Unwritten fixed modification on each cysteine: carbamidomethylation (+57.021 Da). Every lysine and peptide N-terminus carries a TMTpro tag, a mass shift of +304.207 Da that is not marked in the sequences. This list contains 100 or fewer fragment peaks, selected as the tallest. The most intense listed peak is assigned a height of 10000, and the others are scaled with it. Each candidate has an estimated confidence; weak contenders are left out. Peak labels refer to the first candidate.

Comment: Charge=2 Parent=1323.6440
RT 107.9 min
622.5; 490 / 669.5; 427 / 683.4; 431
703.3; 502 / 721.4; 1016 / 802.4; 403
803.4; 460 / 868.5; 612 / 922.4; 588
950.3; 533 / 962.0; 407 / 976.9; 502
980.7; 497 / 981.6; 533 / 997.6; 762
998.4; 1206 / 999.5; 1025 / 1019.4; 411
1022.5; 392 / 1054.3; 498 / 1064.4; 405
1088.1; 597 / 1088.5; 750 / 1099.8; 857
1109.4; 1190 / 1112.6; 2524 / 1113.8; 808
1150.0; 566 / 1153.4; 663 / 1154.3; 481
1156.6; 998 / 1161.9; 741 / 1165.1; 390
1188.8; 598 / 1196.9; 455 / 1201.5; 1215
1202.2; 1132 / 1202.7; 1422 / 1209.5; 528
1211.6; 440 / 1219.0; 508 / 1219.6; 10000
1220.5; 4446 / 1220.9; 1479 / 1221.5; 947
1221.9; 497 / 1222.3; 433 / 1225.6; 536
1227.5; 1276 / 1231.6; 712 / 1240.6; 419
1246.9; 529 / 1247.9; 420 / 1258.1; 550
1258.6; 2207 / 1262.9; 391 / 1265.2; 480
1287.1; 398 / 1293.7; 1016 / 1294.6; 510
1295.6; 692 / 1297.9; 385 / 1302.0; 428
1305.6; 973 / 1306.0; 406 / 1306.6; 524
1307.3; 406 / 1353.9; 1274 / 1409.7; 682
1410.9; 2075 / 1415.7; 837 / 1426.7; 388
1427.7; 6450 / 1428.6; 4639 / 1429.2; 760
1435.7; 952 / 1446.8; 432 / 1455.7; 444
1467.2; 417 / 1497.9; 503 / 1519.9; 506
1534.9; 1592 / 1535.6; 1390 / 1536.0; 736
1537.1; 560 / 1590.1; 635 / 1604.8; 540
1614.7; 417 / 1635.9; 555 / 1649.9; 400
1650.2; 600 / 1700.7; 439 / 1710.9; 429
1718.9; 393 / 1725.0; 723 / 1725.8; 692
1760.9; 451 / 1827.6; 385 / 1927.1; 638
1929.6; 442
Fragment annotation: 1219.6 is y10+, 1534.9 is y13+ +LSD, 1649.9 is y14+ +D, 622.5 is b3+ +EST, 721.4 is b4+ +V, 868.5 is b5+ +F, 997.6 is b6+ +E, 1112.6 is b7+ +D, 1225.6 is b8+ +L, 1427.7 is b10+ +SD, 998.4 is b15++, 1760.9 is y15-H2O+, 703.3 is b4-H2O+, 1409.7 is b10-H2O+, 1201.5 is y10-H2O+ or b18++, 1220.5 is y10+ M+1, 1428.6 is b10+ M+1
Interpretation: ESTVFEDLSDPAERDNYELL
Estimated probability: 99%
Matched intensity: 41%
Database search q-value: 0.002
Observed mass: 2645.273 Da
Order taken from the database: E1-T3, S9-D10, P11-D15, N16-L20

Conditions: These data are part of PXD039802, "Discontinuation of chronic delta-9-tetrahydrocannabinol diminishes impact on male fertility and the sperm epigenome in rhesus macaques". Taxon: Macaca mulatta. The sample: run type: fraction series; material: seminal fluid; mixed conditions: pre-THC, moderate THC, heavy THC and post-discontinuation samples plus pooled reference. The sample was digested using trypsin. The instrument was Orbitrap Fusion. The fragment scans are low resolution (about ±0.5 m/z).